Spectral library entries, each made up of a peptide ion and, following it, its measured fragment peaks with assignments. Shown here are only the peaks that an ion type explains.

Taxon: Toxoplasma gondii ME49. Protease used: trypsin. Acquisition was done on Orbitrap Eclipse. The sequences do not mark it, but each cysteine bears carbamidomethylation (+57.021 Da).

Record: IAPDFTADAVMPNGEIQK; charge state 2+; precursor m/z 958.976
129.101	6	y1-H2O
130.086	5	y1-NH3
185.093	6	int. PD-CO
185.128	6	b2
213.087	34	int. PD
258.146	9	y2-NH3
275.171	6	y2
360.156	18	int. PDF
388.256	9	y3
398.167	13	int. PNGE
461.204	16	int. PDFT
511.253	11	int. PNGEI
532.244	12	int. PDFTA
574.320	6	y5
639.315	8	int. PNGEIQ
647.268	22	int. PDFTAD
688.367	7	y6
768.396	9	y7-NH3
785.417	100	y7
857.910	7	y16-H2O++
866.921	8	y16++
902.432	5	b9
916.459	58	y8
1001.498	6	b10
1015.530	28	y9
1086.564	25	y10
1201.593	38	y11
1272.630	33	y12
1373.684	22	y13
1520.724	10	y14
1635.759	10	y15
Reliability: 99%

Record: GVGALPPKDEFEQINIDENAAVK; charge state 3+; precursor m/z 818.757
129.066	13	int. GA
129.102	34	a2
147.113	26	y1
157.097	27	b2
200.140	12	int. IN-CO
214.119	50	b3
228.134	20	int. IN
257.161	36	a4
285.155	57	b4
317.219	18	y3
370.246	62	y4-H2O
398.241	46	b5
430.158	14	int. DENA
502.296	18	y5
631.341	30	y6
714.349	17	int. PPKDEF
746.371	77	y7
859.454	49	y8
956.471	23	y9-NH3
973.496	100	y9
1020.510	24	y18-NH3++
1029.016	86	y18++
1086.570	38	y10
1240.634	35	b12
1368.673	35	b13
Reliability: 99%

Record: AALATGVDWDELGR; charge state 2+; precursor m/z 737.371
115.086	12	a2
143.081	14	b2
171.113	16	int. LG
175.119	18	y1
232.139	14	y2
256.166	45	b3
345.228	12	y3
474.268	21	y4
565.260	11	y10-H2O++
589.290	17	y5
657.330	12	y12-H2O++
728.367	13	p-H2O++
775.378	57	y6
890.402	77	y7
989.473	20	y8
1046.492	100	y9
1147.539	98	y10
1200.562	17	y11-H2O
1218.572	54	y11
Reliability: 99%

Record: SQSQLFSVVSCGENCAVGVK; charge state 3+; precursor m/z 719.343
120.080	43	Imm-F
129.102	27	y1-H2O
130.085	19	y1-NH3
147.112	35	y1
216.097	56	b2
303.202	64	y3
329.183	15	int. SQL
402.272	22	y4
473.308	18	y5
526.261	18	b5-H2O
544.273	25	b5
547.243	25	y10++
633.340	17	y6
691.342	14	b6
747.382	44	y7
760.362	26	b7-H2O
859.430	15	b8-H2O
876.418	23	y8
877.434	28	b8
933.445	100	y9
976.510	14	b9
1093.481	45	y10
1180.508	95	y11
1279.578	18	y12
Reliability: 99%

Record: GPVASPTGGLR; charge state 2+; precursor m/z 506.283
86.096	5	Imm-L/I
127.086	32	a2
131.082	4	int. AS-CO
155.081	57	b2
159.076	5	int. AS
169.134	10	int. PV-CO
171.113	3	int. VA
175.119	9	y1
197.129	4	int. PV
226.155	16	a3
236.140	8	b3-H2O
254.150	19	b3
268.166	3	int. PVA
297.193	8	a4
300.675	3	y6++
325.188	7	b4
335.188	3	y7-H2O++
384.225	6	a5
394.208	4	b5-H2O
402.246	3	y4
412.218	4	b5
477.770	4	y10++
497.273	3	p-H2O++
503.297	4	y5
583.319	3	y6-NH3
600.346	74	y6
669.374	2	y7-H2O
670.345	2	y7-NH3
687.378	73	y7
740.404	9	y8-H2O
758.415	100	y8
839.472	3	y9-H2O
857.482	31	y9
Reliability: 99%

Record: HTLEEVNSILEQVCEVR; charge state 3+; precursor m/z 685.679
110.071	31	Imm-H
175.119	40	y1
274.188	15	y2
446.715	26	b8-H2O++
455.721	27	b8++
563.261	53	y4
610.284	38	b5
662.333	36	y5
691.343	20	b6-H2O
709.356	37	b6
790.391	35	y6
823.393	16	b7
892.421	53	b8-H2O
910.432	53	b8
919.435	85	y7
1023.525	21	b9
1032.517	100	y8
Reliability: 99%